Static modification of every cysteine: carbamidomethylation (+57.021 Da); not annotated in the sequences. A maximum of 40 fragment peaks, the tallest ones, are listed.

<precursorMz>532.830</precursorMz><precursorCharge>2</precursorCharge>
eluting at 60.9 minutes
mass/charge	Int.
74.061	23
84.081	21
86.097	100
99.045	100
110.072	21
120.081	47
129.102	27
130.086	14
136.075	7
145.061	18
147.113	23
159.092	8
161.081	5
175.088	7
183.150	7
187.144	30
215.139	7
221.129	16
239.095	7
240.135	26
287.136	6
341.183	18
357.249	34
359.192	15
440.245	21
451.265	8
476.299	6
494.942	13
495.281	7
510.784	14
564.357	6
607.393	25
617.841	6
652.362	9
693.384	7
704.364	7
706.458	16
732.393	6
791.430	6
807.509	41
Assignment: (+43.01)-TLTVLHPLK [99%]
Modifications: carbamylation on the N-terminus | Molecular formula: C49H85N13O13 | Calculated mass: 1063.6390 Da | Backbone bonds with an ion: 6 of 8 | Observed mass: 1063.645 Da | Order not fixed by the main ion series: L5-H6, P7-L8
Interpreted peaks: 147.113 y1; 357.249 y3; 607.393 y5; 706.458 y6; 807.509 y7; 145.061 b1; 359.192 b3; 129.102 y1-H2O; 130.086 y1-NH3; 476.299 y4-H2O; 240.135 b2-H2O; 341.183 b3-H2O; 440.245 b4-H2O; 187.144 internal-LT-CO; 215.139 internal-LT; 451.265 internal-TVLH; 74.061 imm T; 84.081 imm K-NH3; 86.097 imm L/I; 110.072 imm H

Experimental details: organism=Homo sapiens. The proteins underwent trypsin digestion. For these spectra the fragmentation method was HCD.